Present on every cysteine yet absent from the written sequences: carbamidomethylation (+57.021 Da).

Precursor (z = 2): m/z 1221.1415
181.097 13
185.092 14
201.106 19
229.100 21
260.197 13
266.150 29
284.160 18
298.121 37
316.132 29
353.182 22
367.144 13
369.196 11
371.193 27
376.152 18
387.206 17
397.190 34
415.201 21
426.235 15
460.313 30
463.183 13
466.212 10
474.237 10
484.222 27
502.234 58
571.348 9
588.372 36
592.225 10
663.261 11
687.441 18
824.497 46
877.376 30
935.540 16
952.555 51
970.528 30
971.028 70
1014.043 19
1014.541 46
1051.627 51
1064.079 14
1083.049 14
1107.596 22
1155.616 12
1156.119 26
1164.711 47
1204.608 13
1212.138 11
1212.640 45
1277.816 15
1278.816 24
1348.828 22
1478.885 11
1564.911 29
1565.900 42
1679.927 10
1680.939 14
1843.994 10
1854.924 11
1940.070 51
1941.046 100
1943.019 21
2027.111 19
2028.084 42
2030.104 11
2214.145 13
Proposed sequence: MPSVSPYDSEALLVQHVQSLLK
Assignment confidence: secure, 99%
Also possible: none
Modified residues: none | Intensity explained: 58% | Backbone bonds with an ion: 16 of 21 | Source protein: Saccharopine dehydrogenase [NAD(+), L-lysine-forming] (NEMVEDRAFT_v1g165768, A7S2W5) | Position in protein: 163-184 | Organism: Nematostella vectensis | Observed mass: 2440.268 Da
Peak assignments:
181.097 13 ?
185.092 14 int(PS)
201.106 19 a2
229.100 21 b2
260.197 13 y2
266.150 29 int(PSV-H2O)
284.160 18 int(PSV)
298.121 37 b3-H2O
316.132 29 b3
353.182 22 ?
367.144 13 ?
369.196 11 ?
371.193 27 int(PSVS)
376.152 18 int(PYD)
387.206 17 a4
397.190 34 b4-H2O
415.201 21 b4
426.235 15 ?
460.313 30 y4
463.183 13 int(SPYD)
466.212 10 ?
474.237 10 a5
484.222 27 b5-H2O
502.234 58 b5
571.348 9 y5-NH3
588.372 36 y5
592.225 10 int(PYDSE)
663.261 11 int(PYDSEA)
687.441 18 y6
824.497 46 y7
877.376 30 b8
935.540 16 y8-NH3
952.555 51 y8
970.528 30 y17^2
971.028 70 ?
1014.043 19 y18^2
1014.541 46 ?
1051.627 51 y9
1064.079 14 ?
1083.049 14 ?
1107.596 22 ?
1155.616 12 y21^2
1156.119 26 y21^2 isotope
1164.711 47 y10
1204.608 13 ?
1212.138 11 precursor-H2O^2
1212.640 45 ?
1277.816 15 ?
1278.816 24 ?
1348.828 22 y12
1478.885 11 ?
1564.911 29 y14
1565.900 42 ?
1679.927 10 y15
1680.939 14 y15 isotope
1843.994 10 ?
1854.924 11 ?
1940.070 51 ?
1941.046 100 ?
1943.019 21 ?
2027.111 19 ?
2028.084 42 ?
2030.104 11 ?
2214.145 13 ?

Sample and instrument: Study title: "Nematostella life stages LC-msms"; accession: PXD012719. The material is from Nematostella vectensis. Proteins were digested with trypsin. Instrument: Q Exactive (fragmentation by HCD).